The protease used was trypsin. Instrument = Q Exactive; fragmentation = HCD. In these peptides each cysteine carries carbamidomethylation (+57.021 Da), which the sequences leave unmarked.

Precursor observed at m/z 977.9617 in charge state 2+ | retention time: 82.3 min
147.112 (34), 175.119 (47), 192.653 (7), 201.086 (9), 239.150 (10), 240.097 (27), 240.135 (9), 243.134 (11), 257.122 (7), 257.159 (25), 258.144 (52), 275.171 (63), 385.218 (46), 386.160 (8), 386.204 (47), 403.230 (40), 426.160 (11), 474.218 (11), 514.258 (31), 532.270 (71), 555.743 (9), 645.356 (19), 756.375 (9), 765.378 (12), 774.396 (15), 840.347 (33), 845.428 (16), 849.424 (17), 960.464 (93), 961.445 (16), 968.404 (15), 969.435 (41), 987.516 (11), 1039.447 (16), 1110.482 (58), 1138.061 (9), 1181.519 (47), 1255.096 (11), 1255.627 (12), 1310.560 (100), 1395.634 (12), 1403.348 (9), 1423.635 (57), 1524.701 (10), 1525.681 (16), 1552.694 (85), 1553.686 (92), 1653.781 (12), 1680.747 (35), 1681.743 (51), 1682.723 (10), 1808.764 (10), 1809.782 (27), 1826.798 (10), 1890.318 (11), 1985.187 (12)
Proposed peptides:
1. [-17.0265]-QANEEREQAAAEIEQQK (0.99)
PTMs: cyclisation to pyroglutamate on the N-terminus
Monoisotopic mass: 1953.9028 Da
Intensity explained: 73%
Cleavages seen: 11 of 16
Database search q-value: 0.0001
Stretches of unproven order: Q1-E4, E5-E7
Ions assigned: 147.112 = y1, 201.086 = int(AE), 243.134 = int(EI), 257.122 = int(QQ), 257.159 = y2-18, 258.144 = y2-17, 275.171 = y2, 385.218 = y3-18, 386.204 = y3-17, 403.230 = y3, 426.160 = b4, 514.258 = y4-18, 532.270 = y4, 555.743 = b10(2+), 645.356 = y5, 765.378 = y13(2+), 774.396 = y6, 840.347 = b7, 845.428 = y7, 968.404 = b8, 969.435 = p-17(2+), 987.516 = y9, 1039.447 = b9, 1110.482 = b10, 1181.519 = b11, 1310.560 = b12, 1423.635 = b13, 1552.694 = b14, 1553.686 = b14 M+1, 1680.747 = b15, 1681.743 = b15 M+1